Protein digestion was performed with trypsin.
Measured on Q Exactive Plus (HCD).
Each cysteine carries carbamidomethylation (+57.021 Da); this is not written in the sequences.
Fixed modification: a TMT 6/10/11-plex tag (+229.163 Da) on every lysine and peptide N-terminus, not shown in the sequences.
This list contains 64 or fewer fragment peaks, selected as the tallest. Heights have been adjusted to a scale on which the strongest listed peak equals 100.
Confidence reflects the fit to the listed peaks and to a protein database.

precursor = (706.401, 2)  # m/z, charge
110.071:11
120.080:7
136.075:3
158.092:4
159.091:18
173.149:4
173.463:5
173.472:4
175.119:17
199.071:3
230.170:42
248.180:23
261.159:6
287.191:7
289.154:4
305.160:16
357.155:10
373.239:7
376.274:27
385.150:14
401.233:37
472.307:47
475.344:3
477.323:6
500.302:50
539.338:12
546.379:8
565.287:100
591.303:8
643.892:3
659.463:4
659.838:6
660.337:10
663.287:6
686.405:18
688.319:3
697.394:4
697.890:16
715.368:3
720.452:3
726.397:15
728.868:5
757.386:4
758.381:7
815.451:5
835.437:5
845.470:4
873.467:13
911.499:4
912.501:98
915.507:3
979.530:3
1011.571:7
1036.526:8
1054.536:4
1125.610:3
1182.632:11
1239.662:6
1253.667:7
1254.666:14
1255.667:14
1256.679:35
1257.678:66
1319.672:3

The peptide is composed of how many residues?
It contains 8 residues.

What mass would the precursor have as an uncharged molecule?
1410.787 Da, which is the difference m/z − 1.00728 multiplied by 2.

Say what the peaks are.
376.274 (y(1)), 539.338 (y(2)), 686.405 (y(3)), 815.451 (y(4)), 912.501 (y(5)), 1011.571 (y(6)), 1125.610 (y(7)), 287.191 (b(1)), 401.233 (b(2)), 500.302 (b(3)), 726.397 (b(5)), 873.467 (b(6)), 1036.526 (b(7)), 373.239 (a(2)), 472.307 (a(3)), 845.470 (a(6)), 697.394 (prec-H2O 2+), 697.890 (prec-NH3 2+), 120.080 (imm(F)), 136.075 (imm(Y)), 230.170 (tag ion)

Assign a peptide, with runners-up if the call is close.
GNVPEFYK
Estimated confidence: 0.99
Alternatives: nothing close